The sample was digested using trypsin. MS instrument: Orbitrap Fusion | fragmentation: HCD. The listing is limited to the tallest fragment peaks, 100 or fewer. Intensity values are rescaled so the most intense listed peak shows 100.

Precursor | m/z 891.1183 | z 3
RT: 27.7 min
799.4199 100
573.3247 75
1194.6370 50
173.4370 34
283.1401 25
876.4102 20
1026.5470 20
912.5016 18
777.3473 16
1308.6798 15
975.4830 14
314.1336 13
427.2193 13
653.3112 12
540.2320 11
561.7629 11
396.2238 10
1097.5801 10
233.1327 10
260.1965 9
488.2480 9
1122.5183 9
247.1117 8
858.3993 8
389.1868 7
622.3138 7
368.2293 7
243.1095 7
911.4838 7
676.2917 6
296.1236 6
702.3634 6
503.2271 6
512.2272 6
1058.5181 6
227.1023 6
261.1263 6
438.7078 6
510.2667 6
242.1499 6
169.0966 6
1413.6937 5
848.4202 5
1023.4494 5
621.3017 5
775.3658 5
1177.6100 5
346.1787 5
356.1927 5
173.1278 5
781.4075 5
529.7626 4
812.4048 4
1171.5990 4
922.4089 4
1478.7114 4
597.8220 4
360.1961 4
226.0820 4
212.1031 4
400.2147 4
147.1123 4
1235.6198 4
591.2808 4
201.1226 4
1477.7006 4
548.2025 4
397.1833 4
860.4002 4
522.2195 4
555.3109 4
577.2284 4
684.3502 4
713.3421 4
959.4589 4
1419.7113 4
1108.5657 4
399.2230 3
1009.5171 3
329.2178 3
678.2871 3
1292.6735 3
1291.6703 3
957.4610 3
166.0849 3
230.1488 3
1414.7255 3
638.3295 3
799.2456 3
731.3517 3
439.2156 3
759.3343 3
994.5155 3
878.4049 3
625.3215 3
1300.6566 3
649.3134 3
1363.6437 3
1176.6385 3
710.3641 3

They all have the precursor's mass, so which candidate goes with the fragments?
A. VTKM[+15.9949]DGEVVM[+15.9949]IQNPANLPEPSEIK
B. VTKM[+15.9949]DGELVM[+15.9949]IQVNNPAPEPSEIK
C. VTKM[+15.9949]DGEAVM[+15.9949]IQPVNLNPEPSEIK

Chosen: A (VTKM[+15.9949]DGEVVM[+15.9949]IQNPANLPEPSEIK).

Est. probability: 0.99
Fragment ions:
147.1123  y1+
169.0966  int(PA)
173.1278  a2+
201.1226  b2+
212.1031  int(NP)
227.1023  int(PE)
230.1488  int(TK)
233.1327  int(M[+15.9949]I-CO)
242.1499  int(IQ)
243.1095  int(QN)
247.1117  int(VM[+15.9949])
260.1965  y2+
261.1263  int(M[+15.9949]I)
283.1401  int(NPA)
296.1236  int(EPS-H2O)
314.1336  int(EPS)
329.2178  b3+
346.1787  int(VVM[+15.9949])
356.1927  int(IQN)
360.1961  int(VM[+15.9949]I)
389.1868  int(M[+15.9949]IQ)
396.2238  int(PANL)
397.1833  int(NPAN)
400.2147  y7++
427.2193  int(PSEI)
438.7078  b8++
488.2480  b9++
503.2271  int(M[+15.9949]IQN)
540.2320  int(PEPSE)
555.3109  y5-H2O+
561.7629  b10++
573.3247  y5+
591.2808  b5+
597.8220  y11++
653.3112  int(PEPSEI)
684.3502  y6-H2O+
702.3634  y6+
710.3641  y13-NH3++
713.3421  b7-CH4SO+
759.3343  b7-H2O+
777.3473  b7+
781.4075  y7-H2O+
799.4199  y7+
848.4202  a8+
858.3993  b8-H2O+
876.4102  b8+
911.4838  b9-CH4SO+
912.5016  y8+
957.4610  b9-H2O+
975.4830  b9+
1009.5171  y9-NH3+
1026.5470  y9+
1058.5181  b10-CH4SO+
1097.5801  y10+
1122.5183  b10+
1171.5990  b11-CH4SO+
1176.6385  y11-H2O+
1177.6100  y11-NH3+
1194.6370  y11+
1308.6798  y12+
1419.7113  y13-NH3+
1477.7006  b13+
1478.7114  b13+ isotope